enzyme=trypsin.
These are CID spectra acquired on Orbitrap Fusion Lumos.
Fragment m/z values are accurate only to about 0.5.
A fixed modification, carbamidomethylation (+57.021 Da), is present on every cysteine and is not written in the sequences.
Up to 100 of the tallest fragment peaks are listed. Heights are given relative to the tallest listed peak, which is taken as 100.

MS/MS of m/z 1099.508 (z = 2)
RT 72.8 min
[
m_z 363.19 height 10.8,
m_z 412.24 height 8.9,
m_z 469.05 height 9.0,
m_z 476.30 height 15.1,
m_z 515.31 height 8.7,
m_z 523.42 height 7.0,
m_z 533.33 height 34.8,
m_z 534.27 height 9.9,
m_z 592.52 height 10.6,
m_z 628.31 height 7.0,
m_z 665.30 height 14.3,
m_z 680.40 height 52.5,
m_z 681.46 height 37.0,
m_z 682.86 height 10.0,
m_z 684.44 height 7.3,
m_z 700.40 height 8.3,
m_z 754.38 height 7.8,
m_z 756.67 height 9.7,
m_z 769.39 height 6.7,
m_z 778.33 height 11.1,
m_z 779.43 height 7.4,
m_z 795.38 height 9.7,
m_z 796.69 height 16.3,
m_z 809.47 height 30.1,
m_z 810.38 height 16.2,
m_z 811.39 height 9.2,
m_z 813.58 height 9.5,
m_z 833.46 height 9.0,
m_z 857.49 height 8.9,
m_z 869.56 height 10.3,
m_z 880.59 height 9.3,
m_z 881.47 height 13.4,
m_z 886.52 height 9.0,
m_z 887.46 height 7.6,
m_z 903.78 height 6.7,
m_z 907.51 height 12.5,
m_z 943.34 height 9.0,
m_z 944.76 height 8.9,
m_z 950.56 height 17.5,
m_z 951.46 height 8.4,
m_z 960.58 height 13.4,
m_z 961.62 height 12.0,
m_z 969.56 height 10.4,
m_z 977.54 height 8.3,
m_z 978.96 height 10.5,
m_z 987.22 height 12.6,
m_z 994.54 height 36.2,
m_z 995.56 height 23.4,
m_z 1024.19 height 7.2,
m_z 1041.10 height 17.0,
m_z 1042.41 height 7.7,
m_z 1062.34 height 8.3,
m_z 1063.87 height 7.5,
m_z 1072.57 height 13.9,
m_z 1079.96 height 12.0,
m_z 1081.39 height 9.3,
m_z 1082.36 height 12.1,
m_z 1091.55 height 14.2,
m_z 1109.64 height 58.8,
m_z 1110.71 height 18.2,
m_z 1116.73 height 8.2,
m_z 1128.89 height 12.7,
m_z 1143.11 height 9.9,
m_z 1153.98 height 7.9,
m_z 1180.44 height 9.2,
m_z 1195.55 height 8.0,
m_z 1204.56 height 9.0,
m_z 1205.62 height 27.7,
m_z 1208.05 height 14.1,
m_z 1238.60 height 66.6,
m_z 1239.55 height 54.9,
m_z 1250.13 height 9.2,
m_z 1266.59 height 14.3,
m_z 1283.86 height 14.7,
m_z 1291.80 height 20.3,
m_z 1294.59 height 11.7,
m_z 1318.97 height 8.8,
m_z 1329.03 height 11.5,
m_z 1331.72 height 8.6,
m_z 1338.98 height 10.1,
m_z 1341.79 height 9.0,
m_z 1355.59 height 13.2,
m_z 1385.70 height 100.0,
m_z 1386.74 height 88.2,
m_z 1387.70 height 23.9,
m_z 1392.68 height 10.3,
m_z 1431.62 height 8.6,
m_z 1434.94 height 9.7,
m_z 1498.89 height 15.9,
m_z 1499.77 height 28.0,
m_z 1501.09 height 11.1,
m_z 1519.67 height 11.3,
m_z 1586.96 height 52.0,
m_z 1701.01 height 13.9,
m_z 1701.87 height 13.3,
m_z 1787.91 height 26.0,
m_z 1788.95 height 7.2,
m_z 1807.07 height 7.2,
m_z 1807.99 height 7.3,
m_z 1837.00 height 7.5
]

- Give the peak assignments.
  m/z 363.19: y3 +GMR
m/z 476.30: y4 +L
m/z 533.33: y5 +G
m/z 680.40: y6 +F
m/z 809.47: y7 +E
m/z 880.59: y8 +A
m/z 994.54: y9 +N
m/z 1109.64: y10 +D
m/z 1238.60: y11 +E
m/z 1385.70: y12 +F
m/z 1498.89: y13 +L
m/z 987.22: y17++
m/z 412.24: b4
m/z 700.40: b7 +SNS
m/z 813.58: b8 +L
m/z 960.58: b9 +F
m/z 1204.56: b11 +ED
m/z 515.31: y5-H2O
m/z 977.54: y9-NH3
m/z 684.44: y12-H2O++
m/z 795.38: b8-H2O
m/z 1072.57: b10-NH3
m/z 534.27: y5 M+1
m/z 810.38: y7 M+1
m/z 995.56: y9 M+1
m/z 1110.71: y10 M+1
m/z 1239.55: y11 M+1
m/z 1386.74: y12 M+1

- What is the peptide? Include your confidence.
  GPAWSNSLFEDNAEFGLGMR - very strong

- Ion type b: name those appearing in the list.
  b4, b7, b8, b9 and b11.

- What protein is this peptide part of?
  Pyruvate-flavodoxin oxidoreductase (L860_08700, A0A9X5R0A4), residues 871 to 890; it is shared, with other genes numbering 1.